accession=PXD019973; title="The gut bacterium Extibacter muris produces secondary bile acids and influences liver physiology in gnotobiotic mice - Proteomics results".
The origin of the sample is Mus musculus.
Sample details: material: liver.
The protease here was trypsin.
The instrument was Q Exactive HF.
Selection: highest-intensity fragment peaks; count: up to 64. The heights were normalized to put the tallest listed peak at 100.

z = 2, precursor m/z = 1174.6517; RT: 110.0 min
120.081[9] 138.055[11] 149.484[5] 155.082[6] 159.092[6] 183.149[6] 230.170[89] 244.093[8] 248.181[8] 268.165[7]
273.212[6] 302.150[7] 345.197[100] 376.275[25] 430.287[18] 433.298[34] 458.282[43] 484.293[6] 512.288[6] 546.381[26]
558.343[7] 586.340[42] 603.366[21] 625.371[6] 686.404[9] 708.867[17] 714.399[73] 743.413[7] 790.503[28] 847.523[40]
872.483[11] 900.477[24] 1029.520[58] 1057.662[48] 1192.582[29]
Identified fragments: 120.081 F immonium | 155.082 int GP | 159.092 W immonium | 230.170 whole tag | 268.165 int PLG | 302.150 int GPF | 345.197 b1 | 376.275 y1 | 430.287 a2 | 433.298 y2 | 458.282 b2 | 512.288 int PLGPF | 546.381 y3 | 558.343 a3 | 586.340 b3 | 625.371 int PLGPFL | 686.404 a4 | 714.399 b4 | 790.503 y5 | 847.523 y6 | 872.483 a5 | 900.477 b5 | 1029.520 b6 | 1057.662 y8 | 1192.582 b7
Peptide matches:
  (tmt)-DIQQWEYVPLGPFLGK(tmt) (confident, 99%)
PTMs: a TMT 6/10/11-plex tag on the N-terminus and a TMT 6/10/11-plex tag on K16
Chemical formula: C107[13C]8H172N22[15N]2O28
Mass error: -4.0 ppm
Share of listed intensity explained: 89%
Backbone bonds with an ion: 13 of 15
Protein: Fumarylacetoacetase (Fah, P35505)
Protein's organism: Mus musculus
Order not fixed by the main ion series: P9-L10, P12-F13